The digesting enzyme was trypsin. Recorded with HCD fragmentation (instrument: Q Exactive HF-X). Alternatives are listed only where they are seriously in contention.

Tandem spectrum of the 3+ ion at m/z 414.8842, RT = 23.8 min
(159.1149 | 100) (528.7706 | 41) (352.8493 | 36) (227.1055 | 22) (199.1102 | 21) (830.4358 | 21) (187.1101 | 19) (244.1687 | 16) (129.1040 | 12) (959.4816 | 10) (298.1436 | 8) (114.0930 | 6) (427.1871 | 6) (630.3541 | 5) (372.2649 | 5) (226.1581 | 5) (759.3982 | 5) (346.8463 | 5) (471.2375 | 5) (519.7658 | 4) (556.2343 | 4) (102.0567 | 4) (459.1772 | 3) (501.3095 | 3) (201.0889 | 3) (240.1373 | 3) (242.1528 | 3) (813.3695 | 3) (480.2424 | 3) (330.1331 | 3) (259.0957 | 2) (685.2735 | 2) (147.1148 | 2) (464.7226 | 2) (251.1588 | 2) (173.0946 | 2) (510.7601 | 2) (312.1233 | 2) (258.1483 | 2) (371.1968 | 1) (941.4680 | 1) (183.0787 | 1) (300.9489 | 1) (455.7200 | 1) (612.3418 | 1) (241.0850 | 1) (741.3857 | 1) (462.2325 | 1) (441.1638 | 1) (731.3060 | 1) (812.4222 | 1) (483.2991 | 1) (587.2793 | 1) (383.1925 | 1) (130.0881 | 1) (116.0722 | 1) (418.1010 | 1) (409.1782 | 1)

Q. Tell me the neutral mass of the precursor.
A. 1241.631 Da, where the mass equals 3 times (m/z − 1.00728).

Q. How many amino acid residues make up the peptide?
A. Peptide length = 11 residues.

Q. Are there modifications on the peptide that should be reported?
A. None.

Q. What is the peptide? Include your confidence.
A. SVPEAEEEKPK (0.99)

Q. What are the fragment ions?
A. 147.1148 y1 +K; 244.1687 y2 +P; 372.2649 y3 +K; 501.3095 y4 +E; 251.1588 y4²⁺; 630.3541 y5 +E; 759.3982 y6 +E; 830.4358 y7 +A; 959.4816 y8 +E; 480.2424 y8²⁺; 528.7706 y9²⁺ +P; 352.8493 y9³⁺; 187.1101 b2 +SV; 129.1040 y1-H2O; 130.0881 y1-NH3; 226.1581 y2-H2O; 483.2991 y4-H2O; 242.1528 y4-H2O²⁺; 612.3418 y5-H2O; 741.3857 y6-H2O; 371.1968 y6-H2O²⁺; 812.4222 y7-H2O; 941.4680 y8-H2O; 471.2375 y8-H2O²⁺; 519.7658 y9-H2O²⁺; 159.1149 a2; 173.0946 int(EA-CO); 183.0787 int(EA-H2O); 199.1102 int(PE-CO); 201.0889 int(EA); 227.1055 int(PE); 240.1373 int(EK-H2O); 241.0850 int(EE-H2O); 258.1483 int(EK); 259.0957 int(EE); 298.1436 int(PEA); 312.1233 int(EAE-H2O); 330.1331 int(EAE); 427.1871 int(PEAE); 459.1772 int(EAEE); 556.2343 int(PEAEE); 685.2735 int(PEAEEE); 102.0567 E immonium